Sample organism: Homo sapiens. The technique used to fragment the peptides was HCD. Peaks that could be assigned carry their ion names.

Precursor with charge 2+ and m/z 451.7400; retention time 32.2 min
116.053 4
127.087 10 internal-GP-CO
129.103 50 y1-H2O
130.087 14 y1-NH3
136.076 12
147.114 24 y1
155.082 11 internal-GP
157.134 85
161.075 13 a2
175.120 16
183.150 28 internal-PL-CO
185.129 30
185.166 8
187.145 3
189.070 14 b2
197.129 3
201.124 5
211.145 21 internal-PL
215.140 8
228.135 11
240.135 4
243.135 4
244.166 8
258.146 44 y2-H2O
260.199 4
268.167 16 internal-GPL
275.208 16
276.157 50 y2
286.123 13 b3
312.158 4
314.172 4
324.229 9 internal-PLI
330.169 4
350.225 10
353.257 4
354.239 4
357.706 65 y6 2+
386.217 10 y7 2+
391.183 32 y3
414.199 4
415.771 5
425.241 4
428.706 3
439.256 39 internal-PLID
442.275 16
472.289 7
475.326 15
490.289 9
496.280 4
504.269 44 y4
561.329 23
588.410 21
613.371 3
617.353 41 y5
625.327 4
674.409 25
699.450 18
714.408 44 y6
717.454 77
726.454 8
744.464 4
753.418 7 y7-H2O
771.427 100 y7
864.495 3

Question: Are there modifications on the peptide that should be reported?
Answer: No, none.

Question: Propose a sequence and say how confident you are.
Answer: MGPLIDEK
Match confidence: 99%

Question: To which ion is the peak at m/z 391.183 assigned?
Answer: m/z 391.183 corresponds to y3, i.e. the last 3 residues (DEK), charge 1+.

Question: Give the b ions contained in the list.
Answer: b2 and b3.

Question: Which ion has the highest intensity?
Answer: m/z 771.427 is identified as y7, representing the last 7 residues (GPLIDEK), charge 1+.